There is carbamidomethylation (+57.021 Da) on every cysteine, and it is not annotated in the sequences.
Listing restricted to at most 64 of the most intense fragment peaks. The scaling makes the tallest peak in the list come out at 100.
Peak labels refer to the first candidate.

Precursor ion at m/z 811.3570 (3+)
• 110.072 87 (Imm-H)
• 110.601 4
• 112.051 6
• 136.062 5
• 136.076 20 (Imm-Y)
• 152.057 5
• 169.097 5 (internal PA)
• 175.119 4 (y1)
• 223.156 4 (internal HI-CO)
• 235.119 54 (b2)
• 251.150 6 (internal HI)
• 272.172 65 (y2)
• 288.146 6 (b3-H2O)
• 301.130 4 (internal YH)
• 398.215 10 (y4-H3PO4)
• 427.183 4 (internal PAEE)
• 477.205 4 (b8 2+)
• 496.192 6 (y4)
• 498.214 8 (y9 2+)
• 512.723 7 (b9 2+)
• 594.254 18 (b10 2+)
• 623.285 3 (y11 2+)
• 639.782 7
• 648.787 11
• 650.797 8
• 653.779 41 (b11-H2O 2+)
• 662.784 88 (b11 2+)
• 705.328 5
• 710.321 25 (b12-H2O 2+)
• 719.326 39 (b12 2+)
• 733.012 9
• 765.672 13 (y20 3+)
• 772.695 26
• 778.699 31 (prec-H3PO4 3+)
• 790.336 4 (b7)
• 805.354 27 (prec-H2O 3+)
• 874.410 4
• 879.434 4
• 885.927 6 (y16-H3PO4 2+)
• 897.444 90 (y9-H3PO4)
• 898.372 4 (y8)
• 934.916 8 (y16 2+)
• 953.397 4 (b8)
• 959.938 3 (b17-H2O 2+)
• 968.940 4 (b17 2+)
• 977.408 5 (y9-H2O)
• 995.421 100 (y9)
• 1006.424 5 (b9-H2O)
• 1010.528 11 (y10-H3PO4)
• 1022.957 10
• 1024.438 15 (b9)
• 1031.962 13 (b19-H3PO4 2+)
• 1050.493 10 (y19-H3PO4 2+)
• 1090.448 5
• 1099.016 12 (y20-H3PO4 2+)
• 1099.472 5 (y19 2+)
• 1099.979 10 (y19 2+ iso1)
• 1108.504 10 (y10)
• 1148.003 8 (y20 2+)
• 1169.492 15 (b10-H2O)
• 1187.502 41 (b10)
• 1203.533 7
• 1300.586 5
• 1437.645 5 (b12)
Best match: HPAEEPEYAYHIPSSLDGS[+79.9663]PR, confident
Modifications: phosphorylation on S19 | Calculated mass: 2431.0482 Da | Explained intensity: 89% | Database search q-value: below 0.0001 | Source protein: Adhesion G protein-coupled receptor A1 (ADGRA1, Q86SQ6) | Species: Homo sapiens | Observed mass: 2431.049 Da | Order not shown by the fragments: A3-E5, P6-E7, S14-D17, G18-S19

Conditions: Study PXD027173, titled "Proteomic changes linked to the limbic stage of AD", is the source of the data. Derived from Homo sapiens. Sample conditions: material: brain tissue, entorhinal cortex; clinical group: Alzheimer's disease (Braak stage III-IV); extract: Fe(III)-IMAC phosphopeptide enrichment. The peptides result from digestion with trypsin. Instrument and fragmentation method: Q Exactive HF, HCD.